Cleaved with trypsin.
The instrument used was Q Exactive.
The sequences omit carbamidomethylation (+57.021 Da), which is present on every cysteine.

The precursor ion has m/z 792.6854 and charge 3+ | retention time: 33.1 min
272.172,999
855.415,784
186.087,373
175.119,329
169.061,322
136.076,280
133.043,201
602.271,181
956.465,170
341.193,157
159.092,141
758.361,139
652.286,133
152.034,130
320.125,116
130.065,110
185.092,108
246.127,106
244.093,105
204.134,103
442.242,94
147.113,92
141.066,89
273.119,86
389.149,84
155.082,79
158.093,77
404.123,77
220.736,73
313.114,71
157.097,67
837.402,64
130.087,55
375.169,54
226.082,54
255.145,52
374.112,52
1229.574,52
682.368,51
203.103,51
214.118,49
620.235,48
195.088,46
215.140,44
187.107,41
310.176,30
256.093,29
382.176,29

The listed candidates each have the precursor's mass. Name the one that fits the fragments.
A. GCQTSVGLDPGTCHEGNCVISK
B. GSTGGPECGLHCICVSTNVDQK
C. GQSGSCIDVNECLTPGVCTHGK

Choice C, GQSGSCIDVNECLTPGVCTHGK.

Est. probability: 99%
Annotation:
130.087,y1-NH3
133.043,Imm-C(cam)
147.113,y1
155.082,internal PG
157.097,internal GV
158.093,a2
169.061,b2-NH3
186.087,b2
187.107,y2-NH3
195.088,internal HG
204.134,y2
214.118,internal VN
215.140,internal LT
226.082,internal NE-H2O
244.093,internal NE
256.093,b3-NH3
273.119,b3
313.114,b4-NH3
341.193,y3
375.169,internal CLT
389.149,internal CID
404.123,internal NEC
442.242,y4
602.271,y5
652.286,internal PGVCTH
758.361,y7
837.402,y8-H2O
855.415,y8
956.465,y9
1229.574,y11